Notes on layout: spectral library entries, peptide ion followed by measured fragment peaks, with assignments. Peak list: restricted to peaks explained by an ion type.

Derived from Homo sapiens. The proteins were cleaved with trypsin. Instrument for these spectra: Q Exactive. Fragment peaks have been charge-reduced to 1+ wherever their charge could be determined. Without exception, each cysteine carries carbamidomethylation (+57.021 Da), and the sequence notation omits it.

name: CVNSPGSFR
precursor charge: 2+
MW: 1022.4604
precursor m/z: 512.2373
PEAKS
72.081, 223 V immonium
87.056, 163 N immonium
120.081, 39 F immonium
175.118, 73 y1
202.082, 60 internal-NS
282.150, 290 y5++
322.186, 46 y2
409.217, 68 y3
444.152, 49 b4-NH3
466.240, 226 y4
563.293, 999 y5
650.317, 90 y6
//
Confidence: 99%

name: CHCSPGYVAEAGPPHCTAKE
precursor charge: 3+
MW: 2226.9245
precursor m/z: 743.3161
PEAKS
201.086, 220 internal-AE
276.155, 176 y2
298.097, 869 b2
431.653, 581 b7++
481.189, 626 b8++
516.707, 213 b9++
699.226, 211 b6
842.384, 228 y7
862.300, 999 b7
939.430, 273 y8
961.350, 187 b8
996.453, 584 y9
1067.480, 156 y10
//
Confidence: 99%

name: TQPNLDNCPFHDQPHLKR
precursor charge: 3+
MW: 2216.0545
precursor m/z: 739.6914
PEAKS
175.119, 226 y1
202.118, 82 a2
212.103, 327 b2-H2O
213.087, 32 b2-NH3
228.133, 17 internal-NL
230.113, 437 b2
275.083, 17 internal-NC
303.213, 67 y2
325.186, 37 internal-PNL
325.709, 14 y5++
416.299, 33 y3
440.214, 77 internal-PNLD
553.359, 18 y4
650.407, 216 y5
761.444, 35 y6-NH3
766.368, 25 y12-NH3++
778.468, 269 y6
893.495, 108 y7
1030.553, 66 y8
1274.678, 64 y10
1548.747, 198 y12
1663.767, 222 y13
1776.855, 203 y14
1873.883, 63 y15-NH3
1890.904, 171 y15
1970.933, 200 y16-NH3
1987.957, 999 y16
//
Confidence: 99%

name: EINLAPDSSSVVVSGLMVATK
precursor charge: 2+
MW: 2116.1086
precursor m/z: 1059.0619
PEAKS
147.112, 38 y1
173.092, 12 internal-AT
185.092, 12 internal-PD-CO
185.128, 23 internal-LA
200.139, 148 internal-IN-CO
213.087, 45 internal-PD
215.139, 107 a2
225.123, 137 b2-H2O
228.134, 318 internal-IN
230.151, 13 y2-H2O
243.133, 82 b2
248.161, 17 y2
299.170, 118 internal-NLA
300.119, 45 internal-PDS
319.197, 102 y3
339.166, 596 b3-H2O
341.218, 46 internal-INL
357.176, 711 b3
387.150, 22 internal-PDSS
418.267, 67 y4
442.266, 133 a4
452.250, 112 b4-H2O
470.261, 301 b4
474.181, 21 internal-PDSSS
513.303, 48 a5
523.287, 14 b5-H2O
524.273, 46 b5-NH3
541.298, 149 b5
549.307, 47 y5
573.248, 21 internal-PDSSSV
587.324, 18 y12-NH3++
662.386, 14 y6
719.408, 82 y7
806.444, 215 y8
840.409, 12 b8
905.514, 121 y9
1004.578, 164 y10
1103.653, 17 y11
1190.694, 23 y12
1277.724, 20 y13
1364.755, 38 y14
1479.759, 17 y15
1559.791, 16 y16-NH3
1576.824, 999 y16
1647.862, 148 y17
//
Confidence: 99%